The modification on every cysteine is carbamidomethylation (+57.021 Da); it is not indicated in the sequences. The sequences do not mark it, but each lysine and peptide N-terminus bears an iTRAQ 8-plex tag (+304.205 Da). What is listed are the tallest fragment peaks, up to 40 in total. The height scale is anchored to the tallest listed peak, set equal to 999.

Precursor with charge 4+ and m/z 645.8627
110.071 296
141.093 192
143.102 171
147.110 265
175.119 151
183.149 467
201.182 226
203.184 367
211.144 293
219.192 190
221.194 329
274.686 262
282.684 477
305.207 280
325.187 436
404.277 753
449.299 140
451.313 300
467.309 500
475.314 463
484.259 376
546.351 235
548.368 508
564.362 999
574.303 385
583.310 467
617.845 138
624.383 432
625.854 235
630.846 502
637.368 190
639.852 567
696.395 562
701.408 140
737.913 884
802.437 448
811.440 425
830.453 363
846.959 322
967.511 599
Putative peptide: VAPEEHPTLLTEAPLNP(+15.99)K (50%); alternatively VAPEEHPTLLTEAP(+15.99)LNPK (20%)
Fragment ions under the best match: 110.071 imm. H, 183.149 internal PL-28, 211.144 internal PL, 282.684 y2^2, 325.187 internal PLN, 404.277 b1, 451.313 y1, 475.314 b2, 484.259 b6^2, 546.351 y2-18, 564.362 y2, 574.303 b8-18^2, 583.310 b8^2, 630.846 b9-18^2, 639.852 b9^2, 696.395 b10^2, 701.408 b4, 737.913 b11-18^2, 802.437 b12-18^2, 811.440 b12^2, 830.453 b5, 846.959 b13^2, 967.511 b6

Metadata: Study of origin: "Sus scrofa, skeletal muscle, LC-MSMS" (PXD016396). Organism(s): Sus scrofa domesticus. The enzyme used for digestion was trypsin. The mass spectrometer used was Orbitrap Fusion, with HCD as the fragmentation method.